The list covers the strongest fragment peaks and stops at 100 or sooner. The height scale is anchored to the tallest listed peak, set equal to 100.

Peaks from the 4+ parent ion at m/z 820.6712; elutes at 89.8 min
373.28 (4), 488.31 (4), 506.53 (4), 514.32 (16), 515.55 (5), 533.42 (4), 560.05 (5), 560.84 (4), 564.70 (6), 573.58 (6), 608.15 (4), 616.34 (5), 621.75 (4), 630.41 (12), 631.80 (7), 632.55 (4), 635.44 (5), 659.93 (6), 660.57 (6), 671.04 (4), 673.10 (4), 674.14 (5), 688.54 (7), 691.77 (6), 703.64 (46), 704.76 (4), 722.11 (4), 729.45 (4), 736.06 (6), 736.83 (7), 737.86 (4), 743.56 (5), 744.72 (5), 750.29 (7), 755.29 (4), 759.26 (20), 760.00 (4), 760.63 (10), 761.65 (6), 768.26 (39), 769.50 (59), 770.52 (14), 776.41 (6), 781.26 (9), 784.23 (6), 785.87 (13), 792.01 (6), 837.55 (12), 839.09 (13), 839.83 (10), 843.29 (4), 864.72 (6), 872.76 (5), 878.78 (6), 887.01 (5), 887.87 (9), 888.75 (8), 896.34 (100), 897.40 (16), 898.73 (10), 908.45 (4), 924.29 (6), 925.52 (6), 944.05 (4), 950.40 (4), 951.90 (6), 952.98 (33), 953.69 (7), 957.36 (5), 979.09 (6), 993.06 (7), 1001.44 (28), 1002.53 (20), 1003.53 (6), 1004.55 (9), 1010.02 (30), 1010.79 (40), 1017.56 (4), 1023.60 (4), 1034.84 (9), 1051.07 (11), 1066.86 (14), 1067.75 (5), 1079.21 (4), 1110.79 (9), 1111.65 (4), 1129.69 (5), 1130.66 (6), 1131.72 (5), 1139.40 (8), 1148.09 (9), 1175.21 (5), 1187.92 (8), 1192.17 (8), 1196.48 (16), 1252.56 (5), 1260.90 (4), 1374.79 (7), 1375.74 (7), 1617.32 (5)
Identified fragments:
| m/z | ion |
|---|---|
| 514.32 | y5 |
| 769.50 | y8 +PSA |
| 1034.84 | y10 +HK |
| 703.64 | y14²⁺ |
| 768.26 | y15²⁺ +E |
| 839.09 | y17²⁺ +AA |
| 896.34 | y18²⁺ +N[+0.9840] |
| 952.98 | y19²⁺ +L |
| 1010.79 | y20²⁺ +D |
| 1110.79 | y22²⁺ +SL |
| 1196.48 | y24²⁺ +DG |
| 533.42 | b4 |
| 760.63 | b6 +NI |
| 1010.02 | b19²⁺ |
| 1192.17 | b22²⁺ +VQH |
| 759.26 | y15-H2O²⁺ |
| 630.41 | b5-NH3 |
| 1129.69 | b10-H2O |
| 761.65 | b6+i |
| 770.52 | y8+i |
Candidate sequences: {"KIYQNIQDGSLDLN[+0.9840]AAESGVQHKPSAPQGGR": "40%", "KIYQNIQDGSLDLNAAESGVQ[+0.9840]HKPSAPQGGR": "40%"}
Too few site-determining ions to place the modification firmly.
Neutral mass: 3278.656 Da

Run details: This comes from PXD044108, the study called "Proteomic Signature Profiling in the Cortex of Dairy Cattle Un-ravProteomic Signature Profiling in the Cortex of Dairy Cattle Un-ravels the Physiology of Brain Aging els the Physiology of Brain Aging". The sample was sourced from Bos taurus. Conditions of this sample: material: brain cortex; health: healthy; treatment: adult (7-12 years). Digest: trypsin. Measured on LTQ Orbitrap (CID). The fragment scans are low resolution (about ±0.5 m/z).